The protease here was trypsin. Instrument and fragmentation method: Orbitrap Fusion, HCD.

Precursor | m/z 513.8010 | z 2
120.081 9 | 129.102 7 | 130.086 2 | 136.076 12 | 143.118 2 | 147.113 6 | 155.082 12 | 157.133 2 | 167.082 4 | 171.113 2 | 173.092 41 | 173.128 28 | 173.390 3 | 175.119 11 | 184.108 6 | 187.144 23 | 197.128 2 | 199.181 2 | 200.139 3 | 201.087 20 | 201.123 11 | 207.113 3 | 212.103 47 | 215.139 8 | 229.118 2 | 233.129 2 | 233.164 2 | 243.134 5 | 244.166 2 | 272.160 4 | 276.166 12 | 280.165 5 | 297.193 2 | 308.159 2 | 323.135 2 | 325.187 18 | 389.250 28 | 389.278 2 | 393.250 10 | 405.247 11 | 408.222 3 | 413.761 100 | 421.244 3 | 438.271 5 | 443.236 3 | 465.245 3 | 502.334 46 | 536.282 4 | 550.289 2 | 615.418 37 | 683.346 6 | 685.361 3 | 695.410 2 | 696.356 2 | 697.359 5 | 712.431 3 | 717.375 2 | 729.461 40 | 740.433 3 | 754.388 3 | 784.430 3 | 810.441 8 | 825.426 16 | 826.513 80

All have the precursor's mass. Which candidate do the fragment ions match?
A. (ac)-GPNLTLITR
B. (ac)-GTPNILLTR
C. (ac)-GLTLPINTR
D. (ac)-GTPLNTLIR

(ac)-GTPNILLTR, option B.

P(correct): 99%
Peak identities:
mz,ion
413.761,y7++
826.513,y7
212.103,int(PN)
502.334,y4
173.092,a2
729.461,y6
615.418,y5
389.250,y3
187.144,int(LT-CO)
201.087,b2
325.187,int(PNI)
276.166,y2
175.119,y1
405.247,y7-NH3++
215.139,int(LT)
184.108,int(PN-CO)
438.271,int(PNIL)
712.431,y6-NH3
197.128,int(LT-H2O)